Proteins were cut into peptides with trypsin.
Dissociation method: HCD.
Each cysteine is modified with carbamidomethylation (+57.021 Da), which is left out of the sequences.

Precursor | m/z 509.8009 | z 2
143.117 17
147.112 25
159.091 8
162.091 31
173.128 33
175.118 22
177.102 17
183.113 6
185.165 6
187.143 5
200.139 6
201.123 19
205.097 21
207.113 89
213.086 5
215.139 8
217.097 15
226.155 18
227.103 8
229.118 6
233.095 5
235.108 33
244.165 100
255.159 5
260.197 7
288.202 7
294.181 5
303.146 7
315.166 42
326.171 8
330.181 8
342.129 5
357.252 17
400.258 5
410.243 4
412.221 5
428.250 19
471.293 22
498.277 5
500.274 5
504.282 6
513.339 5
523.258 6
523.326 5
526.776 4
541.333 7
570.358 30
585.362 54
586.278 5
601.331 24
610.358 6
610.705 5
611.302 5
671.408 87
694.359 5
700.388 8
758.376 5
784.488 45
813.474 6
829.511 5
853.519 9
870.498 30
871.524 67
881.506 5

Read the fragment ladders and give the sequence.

A precursor at m/z 509.8009 with charge 2+ means a neutral mass of 1017.587 Da.

y series | from C-terminus | start H2O + H+ (19.018):
y1 147.112: +128.094 = K
y2 244.165: +97.053 = P
y3 357.252: +113.087 = L/I
y4 471.293: +114.041 = N
y5 570.358: +99.065 = V
y6 671.408: +101.050 = T
y7 784.488: +113.080 = L/I
y8 871.524: +87.036 = S
MH+ minus the last y ion: 147.07 = F

We match the spectrum to FSLTVNLPK, calculated mass 1017.586 Da. The masses do not tell L from I, so that choice is not read from the ladders.

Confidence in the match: 99%
Fragment ions:
y1	147.112
y2	244.165
y3	357.252
y4	471.293
y5	570.358
y6	671.408
y7	784.488
y8	871.524
b2	235.108
y2-H2O	226.155
y8-H2O	853.519
b2-H2O	217.097
b3-H2O	330.181
a2	207.113
internal-SL-CO	173.128
internal-SL-H2O	183.113
internal-LT-CO	187.143
internal-SL	201.123
internal-LT	215.139
internal-TVN	315.166
internal-LTVN	428.250
Probable second peptide in the scan: FGLDPEVLK (2+), giving b2 205.097, y2 260.197, y5 585.362, y6 700.388, b7 758.376, y7 813.474, y8 870.498